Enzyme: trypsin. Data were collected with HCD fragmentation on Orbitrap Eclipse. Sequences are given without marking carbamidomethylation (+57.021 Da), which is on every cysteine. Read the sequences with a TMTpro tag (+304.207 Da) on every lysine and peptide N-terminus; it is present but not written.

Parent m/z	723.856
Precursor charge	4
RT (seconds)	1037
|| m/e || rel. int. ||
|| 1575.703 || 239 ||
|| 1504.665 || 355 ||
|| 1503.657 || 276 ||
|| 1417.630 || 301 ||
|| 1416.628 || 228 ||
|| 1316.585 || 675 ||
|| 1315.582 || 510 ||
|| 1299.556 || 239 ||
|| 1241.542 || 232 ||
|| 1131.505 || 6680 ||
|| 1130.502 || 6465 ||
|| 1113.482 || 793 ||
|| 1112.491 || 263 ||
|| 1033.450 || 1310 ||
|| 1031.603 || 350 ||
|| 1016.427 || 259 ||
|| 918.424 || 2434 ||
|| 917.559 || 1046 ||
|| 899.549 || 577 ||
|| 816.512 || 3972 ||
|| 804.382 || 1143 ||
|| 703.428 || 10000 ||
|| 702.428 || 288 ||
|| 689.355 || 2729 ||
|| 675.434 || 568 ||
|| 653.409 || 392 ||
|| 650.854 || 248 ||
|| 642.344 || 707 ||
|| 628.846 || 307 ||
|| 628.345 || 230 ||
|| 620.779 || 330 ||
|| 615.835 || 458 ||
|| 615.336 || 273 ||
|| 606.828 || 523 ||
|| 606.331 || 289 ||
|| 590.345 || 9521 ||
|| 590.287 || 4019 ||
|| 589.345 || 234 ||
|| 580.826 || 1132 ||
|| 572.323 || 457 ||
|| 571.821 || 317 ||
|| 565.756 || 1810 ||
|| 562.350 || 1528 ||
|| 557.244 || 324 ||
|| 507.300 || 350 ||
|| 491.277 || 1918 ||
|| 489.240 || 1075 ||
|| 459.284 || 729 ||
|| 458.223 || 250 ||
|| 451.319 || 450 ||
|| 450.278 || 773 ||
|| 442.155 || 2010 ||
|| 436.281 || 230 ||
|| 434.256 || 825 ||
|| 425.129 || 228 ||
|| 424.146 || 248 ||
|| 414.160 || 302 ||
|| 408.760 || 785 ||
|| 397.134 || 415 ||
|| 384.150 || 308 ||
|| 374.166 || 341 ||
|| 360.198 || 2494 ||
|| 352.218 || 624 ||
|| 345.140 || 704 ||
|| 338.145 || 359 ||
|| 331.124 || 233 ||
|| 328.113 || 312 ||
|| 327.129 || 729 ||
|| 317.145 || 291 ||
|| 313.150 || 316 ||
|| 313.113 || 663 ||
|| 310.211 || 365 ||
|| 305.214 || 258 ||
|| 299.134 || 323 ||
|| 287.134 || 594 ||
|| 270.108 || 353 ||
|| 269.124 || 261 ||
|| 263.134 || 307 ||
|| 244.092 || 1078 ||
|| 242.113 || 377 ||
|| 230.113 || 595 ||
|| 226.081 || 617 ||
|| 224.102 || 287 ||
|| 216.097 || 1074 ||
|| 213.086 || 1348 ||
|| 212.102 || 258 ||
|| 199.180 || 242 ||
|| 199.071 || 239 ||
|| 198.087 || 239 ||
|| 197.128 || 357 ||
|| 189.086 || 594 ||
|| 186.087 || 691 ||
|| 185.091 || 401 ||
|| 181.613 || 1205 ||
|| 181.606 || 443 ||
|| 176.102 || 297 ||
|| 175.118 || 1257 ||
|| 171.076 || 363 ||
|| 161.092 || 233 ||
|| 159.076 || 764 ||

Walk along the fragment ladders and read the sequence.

Precursor neutral mass is 2891.395 Da (m/z 723.856, charge state 4+).

In the y series, reading runs from the C-terminus and begins at water plus a proton (19.018):
y1 175.118: +156.100 = R
y3 360.198: +185.080 = maybe A + N, or G + Q; order not shown
y4 489.240: +129.042 = E
y5 590.287: +101.047 = T
y6 689.355: +99.068 = V
y7 804.382: +115.027 = D
y8 918.424: +114.042 = N
y9 1033.450: +115.026 = D
y10 1130.502: +97.052 = P
y12 1315.582: +185.080 = maybe A + N, or G + Q; order not shown
y13 1416.628: +101.046 = T
y14 1503.657: +87.029 = S
From the last y ion to the whole peptide (MH+): 1388.75 = a gap of unknown composition

We read the b series from the N-terminus, starting from a proton (1.007):
b1 434.256: +433.249 = E with the terminal +304.21
b2 491.277: +57.021 = G
b3 590.345: +99.068 = V
b4 703.428: +113.083 = L/I
b5 816.512: +113.084 = L/I
b6 917.559: +101.047 = T
b7 1031.603: +114.044 = N

Between the cleavages of b 1031.603 and y 1503.657, by the precursor mass: 358.15 = a gap of unknown composition

Sequence with mass gaps: EGVLLTN[358.15]ST[185.080]PDNDVTE[185.080]R. Read L as L or I.

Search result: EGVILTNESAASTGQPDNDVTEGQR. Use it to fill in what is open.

Gap 358.15 -> ESAA (358.149)
Gap 185.080 -> GQ (185.080)
Gap 185.080 -> GQ (185.080)
Total: 2891.407 Da calculated, 2891.395 Da from the precursor.

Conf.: almost certain, 99%
Labelled peaks: 175.118 y1+ | 360.198 y3+ | 489.240 y4+ | 590.287 y5+ | 689.355 y6+ | 804.382 y7+ | 918.424 y8+ | 1033.450 y9+ | 1130.502 y10+ | 565.756 y10++ | 1315.582 y12+ | 1416.628 y13+ | 1503.657 y14+ | 434.256 b1+ | 491.277 b2+ | 590.345 b3+ | 703.428 b4+ | 816.512 b5+ | 917.559 b6+ | 1031.603 b7+ | 287.134 y5-NH3++ | 1016.427 y9-NH3+ | 1112.491 y10-H2O+ | 1113.482 y10-NH3+ | 557.244 y10-NH3++ | 1241.542 y11-NH3+ | 620.779 y11-H2O++ | 899.549 b6-H2O+ | 562.350 a3+ | 675.434 a4+ | 159.076 internal-SA | 161.092 internal-ST-CO | 171.076 internal-ST-H2O | 185.091 internal-PD-CO | 186.087 internal-GQ | 189.086 internal-ST | 198.087 internal-TN-H2O | 212.102 internal-SAA-H2O | 213.086 internal-PD | 216.097 internal-TN | 226.081 internal-NE-H2O | 230.113 internal-SAA | 244.092 internal-NE | 313.113 internal-NES-H2O | 317.145 internal-SAAS | 327.129 internal-PDN | 331.124 internal-NES | 345.140 internal-TNE | 374.166 internal-STGQ | 442.155 internal-PDND | 458.223 internal-LTNE | 305.214 tag ion | 1131.505 y10+ isotope | 1316.585 y12+ isotope | 1417.630 y13+ isotope | 1504.665 y14+ isotope